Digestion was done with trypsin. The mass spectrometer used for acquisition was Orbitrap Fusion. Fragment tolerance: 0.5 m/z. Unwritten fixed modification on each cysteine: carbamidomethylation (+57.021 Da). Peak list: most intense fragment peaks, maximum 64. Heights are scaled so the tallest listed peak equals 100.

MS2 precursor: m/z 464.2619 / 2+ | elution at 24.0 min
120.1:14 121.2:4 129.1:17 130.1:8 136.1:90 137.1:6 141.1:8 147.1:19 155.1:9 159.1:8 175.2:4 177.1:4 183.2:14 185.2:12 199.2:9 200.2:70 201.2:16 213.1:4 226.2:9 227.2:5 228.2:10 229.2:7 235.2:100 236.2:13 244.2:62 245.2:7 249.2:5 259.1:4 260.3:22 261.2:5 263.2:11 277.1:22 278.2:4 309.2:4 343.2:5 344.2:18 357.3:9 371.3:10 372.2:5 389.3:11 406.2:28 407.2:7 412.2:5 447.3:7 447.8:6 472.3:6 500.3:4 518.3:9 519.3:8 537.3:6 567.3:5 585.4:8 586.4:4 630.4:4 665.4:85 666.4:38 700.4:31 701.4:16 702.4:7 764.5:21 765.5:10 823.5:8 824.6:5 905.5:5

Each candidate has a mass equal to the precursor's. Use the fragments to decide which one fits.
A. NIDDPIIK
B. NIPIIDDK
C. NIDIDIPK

NIDIDIPK, choice C. b and y ions matched in the spectrum: 7 for A, 6 for B and 10 for C.

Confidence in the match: confident, 99%
Labelled peaks: y1-H2O (129.1), y1 (147.1), a2 (200.2), y2-H2O (226.2), b2 (228.2), y2 (244.2), b3 (343.2), y3 (357.3), y4 (472.3), y5-H2O (567.3), y5 (585.4), y5 iso1 (586.4), y6 (700.4), y6 iso1 (701.4), b7-NH3 (764.5), b7-NH3 iso1 (765.5)